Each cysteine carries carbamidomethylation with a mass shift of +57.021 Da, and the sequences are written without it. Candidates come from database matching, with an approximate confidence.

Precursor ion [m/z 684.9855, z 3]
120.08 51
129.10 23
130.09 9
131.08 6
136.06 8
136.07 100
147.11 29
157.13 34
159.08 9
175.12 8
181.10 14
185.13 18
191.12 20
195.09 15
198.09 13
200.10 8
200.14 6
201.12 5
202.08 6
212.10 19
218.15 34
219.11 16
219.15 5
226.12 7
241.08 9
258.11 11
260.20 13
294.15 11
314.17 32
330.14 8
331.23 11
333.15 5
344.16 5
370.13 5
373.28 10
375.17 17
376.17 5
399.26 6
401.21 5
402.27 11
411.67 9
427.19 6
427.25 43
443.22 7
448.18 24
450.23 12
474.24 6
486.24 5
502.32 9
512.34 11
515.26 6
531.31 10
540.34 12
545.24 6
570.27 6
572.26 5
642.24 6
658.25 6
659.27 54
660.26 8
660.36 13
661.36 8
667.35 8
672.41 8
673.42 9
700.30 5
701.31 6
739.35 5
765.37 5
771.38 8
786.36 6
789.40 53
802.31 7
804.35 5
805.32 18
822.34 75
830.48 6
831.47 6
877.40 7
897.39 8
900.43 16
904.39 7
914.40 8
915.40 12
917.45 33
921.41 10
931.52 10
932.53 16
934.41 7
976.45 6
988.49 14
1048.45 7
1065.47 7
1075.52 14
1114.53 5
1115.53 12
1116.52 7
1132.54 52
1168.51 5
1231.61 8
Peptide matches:
* FANDPNYVGSAQEEEAIAK (almost certain)
PTMs: none
Monoisotopic mass: 2051.9436 Da
Mass error: -4.4 ppm
Explained intensity: 65%
Cleavages seen: 16 of 18
From protein: Signal transducing adapter molecule 1 (stam-1, O01498)
Position in protein: 162-180
Observed mass: 2051.935 Da
Peak labels:
- 147.11: y1
- 218.15: y2
- 331.23: y3
- 402.27: y4
- 531.31: y5
- 789.40: y7
- 917.45: y8
- 988.49: y9
- 1075.52: y10
- 1132.54: y11
- 1231.61: y12
- 219.11: b2
- 333.15: b3
- 448.18: b4
- 545.24: b5
- 659.27: b6
- 822.34: b7
- 921.41: b8
- 1065.47: b10
- 129.10: y1-H2O
- 130.09: y1-NH3
- 200.14: y2-H2O
- 201.12: y2-NH3
- 771.38: y7-H2O
- 900.43: y8-NH3
- 450.23: y8-H2O++
- 1114.53: y11-H2O
- 642.24: b6-NH3
- 805.32: b7-NH3
- 904.39: b8-NH3
- 191.12: a2
- 131.08: internal SA-CO
- 157.13: internal AI-CO
- 159.08: internal SA
- 185.13: internal AI
- 200.10: internal AQ
- 212.10: internal PN
- 258.11: internal QE
- 314.17: internal EAI
- 344.16: internal GSAQ
- 375.17: internal PNY
- 474.24: internal PNYV
- 120.08: imm F
- 136.07: imm Y

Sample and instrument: Organism(s): Caenorhabditis elegans. Sample conditions: material: embryos; treatment: heat stress (26 °C); extract: GFP-Trap immunoprecipitation. The digesting enzyme was trypsin. MS instrument: Orbitrap Exploris 480 | fragmentation: HCD.